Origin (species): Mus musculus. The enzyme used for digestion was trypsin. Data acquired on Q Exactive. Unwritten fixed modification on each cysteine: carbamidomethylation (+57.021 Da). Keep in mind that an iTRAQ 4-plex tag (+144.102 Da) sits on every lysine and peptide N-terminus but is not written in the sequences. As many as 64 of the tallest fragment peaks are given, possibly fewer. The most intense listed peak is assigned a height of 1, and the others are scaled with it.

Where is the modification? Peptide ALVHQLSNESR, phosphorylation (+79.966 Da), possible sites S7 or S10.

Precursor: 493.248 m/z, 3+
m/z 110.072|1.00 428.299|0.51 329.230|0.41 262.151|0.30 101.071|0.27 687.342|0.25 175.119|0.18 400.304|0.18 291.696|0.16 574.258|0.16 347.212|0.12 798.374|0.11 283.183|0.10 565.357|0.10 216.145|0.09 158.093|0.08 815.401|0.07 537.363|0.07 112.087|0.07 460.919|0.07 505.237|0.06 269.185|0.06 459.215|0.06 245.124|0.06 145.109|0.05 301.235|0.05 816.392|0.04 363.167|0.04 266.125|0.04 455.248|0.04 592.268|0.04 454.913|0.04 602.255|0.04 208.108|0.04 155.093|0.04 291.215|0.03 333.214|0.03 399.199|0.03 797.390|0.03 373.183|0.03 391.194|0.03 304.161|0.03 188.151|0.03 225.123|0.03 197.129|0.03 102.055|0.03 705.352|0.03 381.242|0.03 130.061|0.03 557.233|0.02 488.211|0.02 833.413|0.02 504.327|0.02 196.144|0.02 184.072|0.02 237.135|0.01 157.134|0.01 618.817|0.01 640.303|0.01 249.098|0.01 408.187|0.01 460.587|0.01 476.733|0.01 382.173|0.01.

For y2 at 262.151, y3 at 391.194 and y4 at 505.237, S7 gives a match and placement on S10 gives none. The modification is placed on S7, which gives ALVHQLS(ph)NESR.

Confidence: near certain, 99%
Peak identities:
imm H	110.072
b3	428.299
b2	329.230
y2	262.151
imm Q	101.071
y6-H3PO4	687.342
y1	175.119
a3	400.304
y5-H3PO4	574.258
b5^2+	347.212
b4^2+	283.183
b4	565.357
b1	216.145
y1-NH3	158.093
y7-H3PO4	815.401
a4	537.363
imm R-NH3	112.087
y4	505.237
y2-NH3	245.124
intact tag	145.109
a2	301.235
HQ internal	266.125
y3-H2O	373.183
y3	391.194
a1	188.151
imm E	102.055
y4-NH3	488.211
VH internal	237.135
p-H3PO4^3+	460.587
y8-H3PO4^2+	476.733